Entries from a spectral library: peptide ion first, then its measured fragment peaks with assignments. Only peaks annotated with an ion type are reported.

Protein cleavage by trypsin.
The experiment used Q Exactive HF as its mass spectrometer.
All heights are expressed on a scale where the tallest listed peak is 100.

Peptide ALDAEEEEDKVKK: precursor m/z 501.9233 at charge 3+
1004.524,9.3 [y8];875.481,8.5 [y7];746.435,6.6 [y6];617.402,4.6 [y5];300.155,5.1 [b3];275.208,8.9 [y2];257.196,4.6 [y2-H2O];185.128,10.6 [b2]
157.133,54.5 [a2];147.113,22.0 [y1];130.086,20.1 [y1-NH3];129.102,100.0 [y1-H2O]
P(correct): 99%

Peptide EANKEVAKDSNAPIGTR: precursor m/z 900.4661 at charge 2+
1358.702,53.7 [y13 iso1];1357.698,51.1 [y13];1228.664,94.5 [y12];1129.581,100.0 [y11];1058.551,59.5 [y10];930.460,51.2 [y9];815.429,87.3 [y8];572.270,41.7 [b5]
555.242,34.3 [b5-NH3];554.255,60.9 [b5-H2O];543.320,64.4 [y5];443.223,32.0 [b4];243.145,59.3 [NK internal];175.119,40.0 [y1]
P(correct): 99%